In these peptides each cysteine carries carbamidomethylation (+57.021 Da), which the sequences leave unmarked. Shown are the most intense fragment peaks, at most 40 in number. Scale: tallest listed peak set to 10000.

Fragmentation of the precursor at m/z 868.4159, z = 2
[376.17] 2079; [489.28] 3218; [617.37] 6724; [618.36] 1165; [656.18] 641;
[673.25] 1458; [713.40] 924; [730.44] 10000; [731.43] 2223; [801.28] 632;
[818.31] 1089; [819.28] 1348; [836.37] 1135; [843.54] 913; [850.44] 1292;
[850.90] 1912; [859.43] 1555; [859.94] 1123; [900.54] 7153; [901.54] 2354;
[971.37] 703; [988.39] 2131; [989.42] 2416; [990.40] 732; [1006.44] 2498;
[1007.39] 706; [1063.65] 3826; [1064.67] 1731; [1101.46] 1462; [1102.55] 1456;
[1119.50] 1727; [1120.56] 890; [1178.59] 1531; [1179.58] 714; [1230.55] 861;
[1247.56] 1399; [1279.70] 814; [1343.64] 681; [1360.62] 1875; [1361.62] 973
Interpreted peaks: 376.17: y3 | 489.28: y4 | 617.37: y5 | 730.44: y6 | 843.54: y7 | 900.54: y8 | 1063.65: y9 | 1178.59: y10 | 1279.70: y11 | 673.25: b7 | 836.37: b8 | 1006.44: b10 | 1119.50: b11 | 1247.56: b12 | 1360.62: b13 | 713.40: y6-NH3 | 656.18: b7-NH3 | 818.31: b8-H2O | 819.28: b8-NH3 | 988.39: b10-H2O | 989.42: b10-NH3 | 1101.46: b11-H2O | 1230.55: b12-NH3 | 1343.64: b13-NH3 | 859.43: parent-H2O++ | 618.36: y5 M+1 | 731.43: y6 M+1 | 901.54: y8 M+1 | 990.40: b10-NH3 M+1 | 1007.39: b10 M+1 | 1064.67: y9 M+1 | 1120.56: b11 M+1 | 1179.58: y10 M+1 | 1361.62: b13 M+1
First choice: NT(-18.01)DGSTDYGILQINSR - 40%; else NTDGS(-18.01)TDYGILQINSR - 25%; else NTD(-18.01)GSTDYGILQINSR - 20%; else none of these - 15%
The site of the modification is ambiguous.
Protein's organism: Gallus gallus

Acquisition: The sample originates from Acidithiobacillus caldus. Recorded for this sample: material: planktonic cells. Proteins were subjected to digestion with trypsin. The instrument was LTQ Orbitrap Elite. Fragment m/z values are accurate only to about 0.5.